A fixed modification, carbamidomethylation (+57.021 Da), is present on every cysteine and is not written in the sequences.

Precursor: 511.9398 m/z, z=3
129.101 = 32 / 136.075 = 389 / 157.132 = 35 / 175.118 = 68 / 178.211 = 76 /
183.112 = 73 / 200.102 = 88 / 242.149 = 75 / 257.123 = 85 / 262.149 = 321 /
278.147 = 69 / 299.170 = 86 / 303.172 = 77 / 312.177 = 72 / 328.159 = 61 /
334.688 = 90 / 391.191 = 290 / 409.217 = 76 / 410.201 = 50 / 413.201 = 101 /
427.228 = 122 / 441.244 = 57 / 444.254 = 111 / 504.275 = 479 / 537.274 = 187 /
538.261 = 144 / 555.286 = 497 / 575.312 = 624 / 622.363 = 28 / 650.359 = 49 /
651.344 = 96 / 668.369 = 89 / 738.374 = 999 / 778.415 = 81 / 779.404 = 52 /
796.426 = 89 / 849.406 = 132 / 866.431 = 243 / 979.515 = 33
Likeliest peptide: QVAQQLQYAIESR [near certain, 99%]
Mods: none; Molecular formula: C66H108N20O22; Mass error: +1.9 ppm; Backbone bonds with an ion: 10 of 12; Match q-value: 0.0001; Protein's organism: Mycolicibacterium smegmatis; Observed mass: 1532.798 Da; Order taken from the database: Q1-A3
Matched peaks:
129.101 = 32 none / 136.075 = 389 Y immonium / 157.132 = 35 none / 175.118 = 68 y_1 / 178.211 = 76 none /
183.112 = 73 none / 200.102 = 88 internal AQ / 242.149 = 75 internal QL / 257.123 = 85 internal QQ / 262.149 = 321 y_2 /
278.147 = 69 none / 299.170 = 86 b_3 / 303.172 = 77 none / 312.177 = 72 none / 328.159 = 61 internal AQQ /
334.688 = 90 none / 391.191 = 290 y_3 / 409.217 = 76 b_4-H2O / 410.201 = 50 b_4-NH3 / 413.201 = 101 none /
427.228 = 122 b_4 / 441.244 = 57 internal AQQL / 444.254 = 111 none / 504.275 = 479 y_4 / 537.274 = 187 b_5-H2O /
538.261 = 144 b_5-NH3 / 555.286 = 497 b_5 / 575.312 = 624 y_5 / 622.363 = 28 none / 650.359 = 49 b_6-H2O /
651.344 = 96 b_6-NH3 / 668.369 = 89 b_6 / 738.374 = 999 y_6 / 778.415 = 81 b_7-H2O / 779.404 = 52 b_7-NH3 /
796.426 = 89 b_7 / 849.406 = 132 y_7-NH3 / 866.431 = 243 y_7 / 979.515 = 33 y_8

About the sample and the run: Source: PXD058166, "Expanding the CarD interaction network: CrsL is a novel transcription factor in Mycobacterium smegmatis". Organism of origin: Mycolicibacterium smegmatis. Recorded for this sample: material: cells; genotype: ApeB-FLAG; treatment: anhydrotetracycline induction; dose: 10 ng/mL anhydrotetracycline; time: stationary phase (24 h); medium: Middlebrook 7H9 with 0.2% glycerol and 0.05% Tween 80; extract: anti-FLAG immunoprecipitation eluate. Digestion enzyme: trypsin. Peptides were fragmented with HCD and the spectra were recorded on Orbitrap Fusion Lumos.